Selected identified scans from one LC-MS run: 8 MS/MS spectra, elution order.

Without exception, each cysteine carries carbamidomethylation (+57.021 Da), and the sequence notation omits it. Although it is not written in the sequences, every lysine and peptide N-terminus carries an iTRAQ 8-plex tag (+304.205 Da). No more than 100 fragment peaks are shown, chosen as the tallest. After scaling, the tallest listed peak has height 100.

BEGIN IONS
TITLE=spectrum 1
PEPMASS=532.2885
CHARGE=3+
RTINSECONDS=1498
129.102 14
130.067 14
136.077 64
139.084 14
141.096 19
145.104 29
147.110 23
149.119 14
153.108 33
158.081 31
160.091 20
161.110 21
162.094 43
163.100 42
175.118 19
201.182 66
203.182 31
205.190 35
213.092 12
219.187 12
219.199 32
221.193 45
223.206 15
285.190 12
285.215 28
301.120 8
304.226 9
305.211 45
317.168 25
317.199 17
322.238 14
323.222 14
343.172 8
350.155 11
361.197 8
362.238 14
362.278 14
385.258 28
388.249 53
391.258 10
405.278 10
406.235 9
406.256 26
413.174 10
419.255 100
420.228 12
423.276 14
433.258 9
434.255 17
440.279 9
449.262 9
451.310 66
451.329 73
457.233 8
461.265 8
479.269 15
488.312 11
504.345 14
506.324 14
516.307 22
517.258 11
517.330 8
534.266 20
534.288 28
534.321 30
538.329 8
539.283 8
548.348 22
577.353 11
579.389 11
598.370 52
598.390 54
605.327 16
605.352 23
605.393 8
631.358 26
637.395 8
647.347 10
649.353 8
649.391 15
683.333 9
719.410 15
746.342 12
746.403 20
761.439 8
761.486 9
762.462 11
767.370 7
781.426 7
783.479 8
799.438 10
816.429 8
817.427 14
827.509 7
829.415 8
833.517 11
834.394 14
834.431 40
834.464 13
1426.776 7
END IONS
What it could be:
#1 TQANDYFK 0.99
Mass error: -11.0 ppm
Bond coverage: 7 of 7
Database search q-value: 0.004
Source protein: Serine/threonine-protein phosphatase (PPP5C, A0ABI8A694)
Species: Felis catus
Observed mass: 1593.844 Da
Peak labels: 451.31: y1, 598.39: y2, 761.44: y3, 406.26: b1, 534.32: b2, 605.35: b3, 719.41: b4, 834.43: b5, 516.31: b2-H2O, 816.43: b5-H2O, 506.32: a2, 577.35: a3, 136.08: immonium Y, 305.21: whole tag

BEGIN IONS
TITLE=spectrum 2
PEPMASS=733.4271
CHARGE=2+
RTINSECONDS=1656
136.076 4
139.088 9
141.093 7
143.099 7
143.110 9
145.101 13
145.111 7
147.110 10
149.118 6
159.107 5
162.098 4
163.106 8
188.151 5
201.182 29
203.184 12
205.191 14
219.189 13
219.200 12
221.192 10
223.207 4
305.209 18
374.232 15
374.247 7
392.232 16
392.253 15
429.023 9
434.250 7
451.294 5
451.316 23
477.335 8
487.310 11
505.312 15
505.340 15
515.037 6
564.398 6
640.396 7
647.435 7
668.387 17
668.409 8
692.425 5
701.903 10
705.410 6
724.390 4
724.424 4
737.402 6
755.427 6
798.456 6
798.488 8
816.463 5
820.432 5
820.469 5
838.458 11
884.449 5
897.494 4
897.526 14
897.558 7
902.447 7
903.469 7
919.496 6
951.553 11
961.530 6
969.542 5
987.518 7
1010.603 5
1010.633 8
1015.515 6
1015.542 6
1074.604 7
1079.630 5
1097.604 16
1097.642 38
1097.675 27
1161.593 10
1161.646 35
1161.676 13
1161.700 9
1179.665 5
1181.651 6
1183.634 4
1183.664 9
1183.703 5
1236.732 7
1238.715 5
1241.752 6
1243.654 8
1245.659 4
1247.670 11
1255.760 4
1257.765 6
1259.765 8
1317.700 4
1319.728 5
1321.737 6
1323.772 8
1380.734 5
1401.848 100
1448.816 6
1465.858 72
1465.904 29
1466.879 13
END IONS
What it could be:
#1 SLYSM[Oxidation]IK 0.90
Mass error: -5.1 ppm
Bond coverage: 6 of 6
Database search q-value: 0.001
Observed mass: 1464.840 Da
Peak labels: 451.32: y1, 564.40: y2, 798.46: y4, 961.53: y5, 1074.60: y6, 668.39: b3, 755.43: b4, 902.45: b5, 1015.54: b6, 647.44: y3-CH4SO, 897.53: y5-CH4SO, 487.31: b2-H2O, 737.40: b4-H2O, 838.46: b5-CH4SO, 884.45: b5-H2O, 477.34: a2, 640.40: a3, 724.42: prec-H2O++, 136.08: immonium Y, 305.21: whole tag

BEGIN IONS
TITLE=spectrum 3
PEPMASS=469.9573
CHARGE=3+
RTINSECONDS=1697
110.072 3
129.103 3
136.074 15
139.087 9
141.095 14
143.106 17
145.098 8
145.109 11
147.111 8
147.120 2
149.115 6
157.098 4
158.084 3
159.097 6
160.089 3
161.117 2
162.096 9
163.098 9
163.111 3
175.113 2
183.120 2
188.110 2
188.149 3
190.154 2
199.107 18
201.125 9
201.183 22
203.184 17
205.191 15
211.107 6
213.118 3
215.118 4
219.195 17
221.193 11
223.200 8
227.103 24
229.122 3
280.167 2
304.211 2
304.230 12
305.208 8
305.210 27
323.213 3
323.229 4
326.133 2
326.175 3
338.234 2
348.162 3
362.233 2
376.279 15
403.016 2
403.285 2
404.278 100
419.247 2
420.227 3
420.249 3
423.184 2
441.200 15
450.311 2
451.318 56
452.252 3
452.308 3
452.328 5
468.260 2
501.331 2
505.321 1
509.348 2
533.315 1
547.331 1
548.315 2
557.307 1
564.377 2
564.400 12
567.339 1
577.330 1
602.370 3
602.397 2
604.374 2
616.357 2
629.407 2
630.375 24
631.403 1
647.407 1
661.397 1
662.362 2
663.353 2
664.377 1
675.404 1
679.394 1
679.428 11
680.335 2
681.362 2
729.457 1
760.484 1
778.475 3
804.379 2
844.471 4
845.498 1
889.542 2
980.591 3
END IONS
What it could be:
#1 VPEVDIK 0.98
Mass error: -6.6 ppm
Bond coverage: 6 of 6
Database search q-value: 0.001
Source protein: AHNAK nucleoprotein (AHNAK, A0ABI8ARF9)
Species: Felis catus
Observed mass: 1406.850 Da
Peak labels: 451.32: y1, 564.40: y2, 679.43: y3, 404.28: b1, 501.33: b2, 630.38: b3, 844.47: b5, 760.48: y4-H2O, 441.20: int(PEVD), 305.21: whole tag

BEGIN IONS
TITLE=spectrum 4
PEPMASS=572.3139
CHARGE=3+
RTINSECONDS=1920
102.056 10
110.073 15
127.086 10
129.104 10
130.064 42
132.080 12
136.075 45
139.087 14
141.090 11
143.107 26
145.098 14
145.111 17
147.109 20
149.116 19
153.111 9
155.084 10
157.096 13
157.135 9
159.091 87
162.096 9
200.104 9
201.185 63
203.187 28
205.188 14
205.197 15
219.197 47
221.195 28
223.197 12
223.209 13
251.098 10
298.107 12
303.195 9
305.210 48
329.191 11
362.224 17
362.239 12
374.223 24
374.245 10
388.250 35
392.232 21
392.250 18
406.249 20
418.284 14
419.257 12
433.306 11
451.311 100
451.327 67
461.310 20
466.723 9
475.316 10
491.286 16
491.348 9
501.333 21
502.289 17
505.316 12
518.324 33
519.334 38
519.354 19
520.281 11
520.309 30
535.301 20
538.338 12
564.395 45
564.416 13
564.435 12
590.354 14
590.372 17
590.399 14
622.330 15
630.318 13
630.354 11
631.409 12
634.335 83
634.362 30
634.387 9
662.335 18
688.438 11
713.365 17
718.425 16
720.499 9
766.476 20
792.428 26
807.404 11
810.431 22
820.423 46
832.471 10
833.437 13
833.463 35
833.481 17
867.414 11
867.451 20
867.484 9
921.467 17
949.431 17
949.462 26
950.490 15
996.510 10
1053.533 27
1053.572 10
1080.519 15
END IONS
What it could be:
#1 SQNWEMAIK 0.99
Mass error: -7.9 ppm
Bond coverage: 8 of 8
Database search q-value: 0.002
Source protein: Peptidyl-prolyl cis-trans isomerase D (PPID, G3XEW7)
Species: Felis catus
Observed mass: 1713.920 Da
Peak labels: 451.31: y1, 564.40: y2, 766.48: y4, 392.25: b1, 520.31: b2, 634.34: b3, 820.42: b4, 949.46: b5, 1080.52: b6, 433.31: y1-H2O, 502.29: b2-H2O, 792.43: a4, 921.47: a5, 102.06: immonium E, 159.09: immonium W, 305.21: whole tag

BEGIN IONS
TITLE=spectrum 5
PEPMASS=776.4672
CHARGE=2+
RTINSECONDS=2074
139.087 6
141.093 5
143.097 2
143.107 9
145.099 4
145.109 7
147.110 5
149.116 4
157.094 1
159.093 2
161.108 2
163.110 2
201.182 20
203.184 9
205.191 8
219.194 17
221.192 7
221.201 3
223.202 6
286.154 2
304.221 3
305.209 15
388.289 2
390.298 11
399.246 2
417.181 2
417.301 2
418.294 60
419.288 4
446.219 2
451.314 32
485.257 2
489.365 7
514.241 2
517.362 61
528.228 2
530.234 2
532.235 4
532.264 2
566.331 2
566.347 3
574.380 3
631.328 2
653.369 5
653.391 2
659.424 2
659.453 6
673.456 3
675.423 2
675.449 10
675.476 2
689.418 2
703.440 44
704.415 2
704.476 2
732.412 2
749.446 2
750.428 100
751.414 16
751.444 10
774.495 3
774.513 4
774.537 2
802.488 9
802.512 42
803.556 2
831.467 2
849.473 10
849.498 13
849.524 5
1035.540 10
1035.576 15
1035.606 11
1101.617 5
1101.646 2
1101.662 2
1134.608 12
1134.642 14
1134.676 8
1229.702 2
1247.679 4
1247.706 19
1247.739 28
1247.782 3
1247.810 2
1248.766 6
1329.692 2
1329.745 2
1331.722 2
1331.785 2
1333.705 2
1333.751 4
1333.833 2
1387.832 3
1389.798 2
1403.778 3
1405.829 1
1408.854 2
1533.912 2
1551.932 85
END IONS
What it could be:
#1 LVWVPSDK 0.99
Mass error: -5.4 ppm
Bond coverage: 7 of 7
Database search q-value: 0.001
Source protein: Myosin-9 (MYH9, A0ABI7YXZ1)
Species: Felis catus
Observed mass: 1550.920 Da
Peak labels: 451.31: y1, 566.35: y2, 653.37: y3, 750.43: y4, 849.50: y5, 1035.58: y6, 1134.64: y7, 418.29: b1, 517.36: b2, 703.44: b3, 802.51: b4, 1101.62: b7, 732.41: y4-H2O, 831.47: y5-H2O, 390.30: a1, 489.37: a2, 675.45: a3, 774.51: a4, 1551.93: prec, 286.15: int(VW), 159.09: immonium W, 305.21: whole tag

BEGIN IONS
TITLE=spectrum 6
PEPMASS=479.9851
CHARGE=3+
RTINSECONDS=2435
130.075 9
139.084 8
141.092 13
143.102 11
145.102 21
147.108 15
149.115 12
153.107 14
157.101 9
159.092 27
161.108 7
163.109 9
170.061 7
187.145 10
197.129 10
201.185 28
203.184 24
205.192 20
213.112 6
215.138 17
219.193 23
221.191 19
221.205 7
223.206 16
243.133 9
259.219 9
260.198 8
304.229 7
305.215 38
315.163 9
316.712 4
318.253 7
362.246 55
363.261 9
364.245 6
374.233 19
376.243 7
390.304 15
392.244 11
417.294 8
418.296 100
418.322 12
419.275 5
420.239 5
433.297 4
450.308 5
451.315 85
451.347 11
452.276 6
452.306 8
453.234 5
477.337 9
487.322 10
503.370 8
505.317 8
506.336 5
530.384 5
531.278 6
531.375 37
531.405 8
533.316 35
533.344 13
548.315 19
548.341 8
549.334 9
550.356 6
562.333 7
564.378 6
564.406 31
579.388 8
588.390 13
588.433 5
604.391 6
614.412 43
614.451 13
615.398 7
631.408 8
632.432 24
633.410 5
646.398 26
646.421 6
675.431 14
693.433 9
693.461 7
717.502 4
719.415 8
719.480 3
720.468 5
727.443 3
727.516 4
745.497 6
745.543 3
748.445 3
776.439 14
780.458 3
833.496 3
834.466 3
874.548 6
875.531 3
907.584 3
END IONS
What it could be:
#1 ILTIEIK 0.98
Mass error: -6.5 ppm
Bond coverage: 6 of 6
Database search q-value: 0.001
Source protein: J domain-containing protein (DNAJB4, A0ABI7XK80)
Species: Felis catus
Observed mass: 1436.933 Da
Peak labels: 451.32: y1, 564.41: y2, 693.43: y3, 907.58: y5, 418.30: b1, 531.38: b2, 632.43: b3, 874.55: b5, 675.43: y3-H2O, 614.41: b3-H2O, 727.52: b4-H2O, 390.30: a1, 719.48: prec++

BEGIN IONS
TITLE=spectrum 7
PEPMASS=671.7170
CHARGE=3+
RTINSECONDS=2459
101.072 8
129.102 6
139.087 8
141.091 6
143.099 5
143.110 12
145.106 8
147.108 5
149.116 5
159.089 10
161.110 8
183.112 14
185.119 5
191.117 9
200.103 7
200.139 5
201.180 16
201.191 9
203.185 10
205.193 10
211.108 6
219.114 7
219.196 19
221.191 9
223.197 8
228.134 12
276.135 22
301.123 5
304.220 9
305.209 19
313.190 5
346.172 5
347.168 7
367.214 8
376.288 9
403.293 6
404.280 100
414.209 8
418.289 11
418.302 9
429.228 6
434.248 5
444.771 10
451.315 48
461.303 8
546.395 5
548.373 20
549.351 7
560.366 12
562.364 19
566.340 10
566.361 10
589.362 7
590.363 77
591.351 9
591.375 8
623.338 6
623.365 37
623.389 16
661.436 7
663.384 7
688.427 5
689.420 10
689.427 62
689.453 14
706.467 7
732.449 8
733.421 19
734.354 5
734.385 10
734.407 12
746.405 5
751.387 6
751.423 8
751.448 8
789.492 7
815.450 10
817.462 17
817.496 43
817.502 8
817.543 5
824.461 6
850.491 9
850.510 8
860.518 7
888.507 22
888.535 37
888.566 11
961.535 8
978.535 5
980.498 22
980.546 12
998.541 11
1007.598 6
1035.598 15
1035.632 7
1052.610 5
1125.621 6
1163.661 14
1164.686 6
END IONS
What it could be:
#1 VWVQAFQVQGDK 0.99
Mass error: -0.6 ppm
Bond coverage: 11 of 11
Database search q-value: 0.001
Source protein: Lysosome-associated membrane glycoprotein 1 (LAMP1, A0ABI8A9Y9)
Species: Felis catus
Observed mass: 2012.129 Da
Peak labels: 451.32: y1, 566.34: y2, 623.37: y3, 751.42: y4, 850.49: y5, 978.54: y6, 1125.62: y7, 404.28: b1, 590.36: b2, 689.43: b3, 817.50: b4, 888.54: b5, 1035.60: b6, 1163.66: b7, 733.42: y4-H2O, 734.41: y4-NH3, 367.21: y4-H2O++, 961.54: y6-NH3, 376.29: a1, 562.36: a2, 661.44: a3, 789.49: a4, 1007.60: a6, 191.12: int(AF-CO), 200.10: int(QA), 200.14: int(VQ-CO), 219.11: int(AF), 228.13: int(VQ), 276.14: int(FQ), 347.17: int(QAF), 414.21: int(WVQ), 101.07: immonium Q, 305.21: whole tag

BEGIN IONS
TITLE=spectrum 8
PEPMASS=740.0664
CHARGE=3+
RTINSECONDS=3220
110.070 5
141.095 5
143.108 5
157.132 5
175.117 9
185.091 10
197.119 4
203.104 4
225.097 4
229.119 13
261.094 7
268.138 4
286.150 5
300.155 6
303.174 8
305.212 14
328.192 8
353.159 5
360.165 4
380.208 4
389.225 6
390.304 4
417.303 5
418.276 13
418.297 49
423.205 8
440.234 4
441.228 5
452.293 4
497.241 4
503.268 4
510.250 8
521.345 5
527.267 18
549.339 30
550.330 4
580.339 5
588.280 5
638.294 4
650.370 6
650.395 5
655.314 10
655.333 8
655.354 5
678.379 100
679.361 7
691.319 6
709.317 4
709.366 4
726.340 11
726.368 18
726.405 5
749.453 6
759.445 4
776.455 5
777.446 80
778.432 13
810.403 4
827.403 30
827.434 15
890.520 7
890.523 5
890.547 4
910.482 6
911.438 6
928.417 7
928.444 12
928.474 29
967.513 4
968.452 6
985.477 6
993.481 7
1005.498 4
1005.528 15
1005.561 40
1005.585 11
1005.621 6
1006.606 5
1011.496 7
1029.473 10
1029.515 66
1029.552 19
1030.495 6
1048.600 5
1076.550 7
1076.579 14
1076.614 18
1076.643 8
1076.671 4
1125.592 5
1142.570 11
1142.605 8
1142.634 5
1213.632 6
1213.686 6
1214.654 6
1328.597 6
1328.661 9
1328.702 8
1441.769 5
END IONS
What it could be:
#1 IMEVIDAITTTAQSHQR 0.99
Mass error: +2.0 ppm
Bond coverage: 16 of 16
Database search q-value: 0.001
Source protein: ATP-dependent 6-phosphofructokinase (PFKL, A0ABI7XWV2)
Species: Felis catus
Observed mass: 2217.177 Da
Peak labels: 175.12: y1, 303.17: y2, 440.23: y3, 527.27: y4, 655.33: y5, 726.37: y6, 827.40: y7, 928.47: y8, 1029.52: y9, 1142.61: y10, 1213.63: y11, 1328.66: y12, 418.30: b1, 549.34: b2, 678.38: b3, 777.45: b4, 890.52: b5, 1005.56: b6, 1076.58: b7, 286.15: y2-NH3, 423.21: y3-NH3, 510.25: y4-NH3, 638.29: y5-NH3, 911.44: y8-NH3, 1011.50: y9-H2O, 759.45: b4-H2O, 390.30: a1, 521.35: a2, 650.40: a3, 749.45: a4, 1048.60: a7, 185.09: int(TT-H2O), 203.10: int(TT), 225.10: int(SH), 229.12: int(EV), 300.16: int(IDA), 353.16: int(QSH), 110.07: immonium H, 305.21: whole tag

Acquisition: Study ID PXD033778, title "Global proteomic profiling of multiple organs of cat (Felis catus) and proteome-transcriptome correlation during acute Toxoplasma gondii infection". In terms of species, the sample is from Felis catus. Sample conditions: time: 7 days post-infection. The proteins underwent trypsin digestion. The measurements were made on TripleTOF 5600.